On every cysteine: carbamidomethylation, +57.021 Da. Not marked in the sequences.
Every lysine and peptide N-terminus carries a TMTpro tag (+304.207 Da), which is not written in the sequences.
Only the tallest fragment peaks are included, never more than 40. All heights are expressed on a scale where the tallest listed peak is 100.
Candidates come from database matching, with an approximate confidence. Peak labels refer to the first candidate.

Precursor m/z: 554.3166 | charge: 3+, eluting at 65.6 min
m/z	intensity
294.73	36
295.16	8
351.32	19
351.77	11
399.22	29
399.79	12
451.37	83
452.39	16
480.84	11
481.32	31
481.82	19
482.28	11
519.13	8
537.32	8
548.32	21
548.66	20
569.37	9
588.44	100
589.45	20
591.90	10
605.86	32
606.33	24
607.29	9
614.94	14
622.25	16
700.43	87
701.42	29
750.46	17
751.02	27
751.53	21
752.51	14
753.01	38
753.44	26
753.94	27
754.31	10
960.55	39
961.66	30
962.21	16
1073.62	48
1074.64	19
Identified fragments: {"294.73": "y2(2+)", "351.32": "y3(2+)", "399.22": "b4(2+)", "451.37": "y1", "452.39": "y1 isotope", "480.84": "b5(2+)", "537.32": "b6(2+)", "548.32": "precursor-H2O(3+)", "569.37": "b2", "588.44": "y2", "589.45": "y2 isotope", "605.86": "b7(2+)", "700.43": "b3", "960.55": "b5", "1073.62": "b6", "1074.64": "b6 isotope"}
ID: TYMPYLHK [firm, 99%]
Modifications: only the fixed ones
Formula: C66[13C]14H123N13[15N]4O18S
Monoisotopic mass: 1659.9304 Da
Bonds covered: 6 of 7
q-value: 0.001
Order not shown by the fragments: T1-Y2

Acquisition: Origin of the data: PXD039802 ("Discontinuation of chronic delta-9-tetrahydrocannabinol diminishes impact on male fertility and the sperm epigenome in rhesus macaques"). Organism of origin: Macaca mulatta. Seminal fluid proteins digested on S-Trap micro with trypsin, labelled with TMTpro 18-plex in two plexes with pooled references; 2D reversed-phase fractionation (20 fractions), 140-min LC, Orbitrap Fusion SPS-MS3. Enzyme: trypsin. Measurements were performed with Orbitrap Fusion as the instrument. Fragment tolerance: 0.5 m/z.